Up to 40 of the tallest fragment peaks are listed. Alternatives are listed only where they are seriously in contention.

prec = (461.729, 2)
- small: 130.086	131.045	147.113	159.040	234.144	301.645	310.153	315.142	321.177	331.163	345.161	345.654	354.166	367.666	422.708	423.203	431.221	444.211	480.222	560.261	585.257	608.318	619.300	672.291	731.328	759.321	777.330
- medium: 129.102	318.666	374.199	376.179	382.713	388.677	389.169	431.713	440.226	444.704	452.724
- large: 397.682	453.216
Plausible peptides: {"[Carbamyl]-DRMRSSK": 0.85}
Modifications: carbamylation on the N-terminus
Calculated monoisotopic mass: 921.4450 Da
Bonds covered: 5 of 6
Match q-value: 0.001
Protein's organism: Trichoplusia ni
Measured neutral mass: 921.443 Da
Order not fixed by the main ion series: M3-R4
Identified fragments:
- y1-H2O, 129.102
- y1-NH3, 130.086
- a1, 131.045
- y1, 147.113
- b1, 159.040
- y2, 234.144
- b4++, 301.645
- b2, 315.142
- y3, 321.177
- b5++, 345.161
- y6-NH3++, 374.199
- y6++, 382.713
- b6++, 388.677
- prec-H2O++, 452.724
- prec-NH3++, 453.216
- b4-NH3, 585.257
- y5, 608.318
- b5-NH3, 672.291
- b6-NH3, 759.321

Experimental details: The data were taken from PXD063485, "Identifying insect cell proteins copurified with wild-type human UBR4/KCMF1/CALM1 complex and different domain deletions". Organism: Trichoplusia ni. The sample was digested using trypsin. The mass spectrometer used was Orbitrap Exploris 480, with HCD as the fragmentation method.